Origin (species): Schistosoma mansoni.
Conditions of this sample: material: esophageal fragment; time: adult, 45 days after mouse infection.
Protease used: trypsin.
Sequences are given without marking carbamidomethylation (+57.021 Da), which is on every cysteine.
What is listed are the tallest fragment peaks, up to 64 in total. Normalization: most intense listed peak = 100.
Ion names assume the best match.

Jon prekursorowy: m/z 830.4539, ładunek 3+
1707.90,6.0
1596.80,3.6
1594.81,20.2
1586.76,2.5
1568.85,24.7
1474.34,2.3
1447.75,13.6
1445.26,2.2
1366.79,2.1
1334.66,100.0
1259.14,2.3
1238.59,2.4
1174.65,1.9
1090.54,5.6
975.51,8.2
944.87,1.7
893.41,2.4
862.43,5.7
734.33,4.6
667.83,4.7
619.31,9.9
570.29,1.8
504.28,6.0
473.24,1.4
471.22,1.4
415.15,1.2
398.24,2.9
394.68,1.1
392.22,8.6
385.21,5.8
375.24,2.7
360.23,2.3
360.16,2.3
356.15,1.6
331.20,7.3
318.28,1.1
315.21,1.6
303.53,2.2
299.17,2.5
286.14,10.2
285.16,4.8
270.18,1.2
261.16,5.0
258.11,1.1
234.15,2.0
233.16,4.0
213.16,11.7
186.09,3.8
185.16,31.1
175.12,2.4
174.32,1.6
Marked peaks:
175.12: y1
185.16: a2
186.09: int(GQ)
213.16: b2
233.16: int(LF-CO)
261.16: int(LF)
270.18: b3
285.16: int(GQV)
286.14: int(IGD)
299.17: int(LGQ)
360.16: int(PFD)
360.23: int(VLF)
375.24: y3
385.21: b4
398.24: int(LGQV)
473.24: int(LPFD)
504.28: y4
619.31: y5
667.83: y11++
734.33: y6
862.43: y7
975.51: y8
1090.54: y9
1334.66: y11
1447.75: y12
1594.81: y13
1707.90: y14
Leading candidate: VIGDLGQVLFLPFDLKDDESLR
Probability: 90%
Molecular formula: C114H181N27O35
Precursor mass error: +7.4 ppm
Share of listed intensity explained: 78%
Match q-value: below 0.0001
Precursor neutral mass: 2488.340 Da
Order taken from the database: V1-I2, L5-V8, P12-F13, S20-L21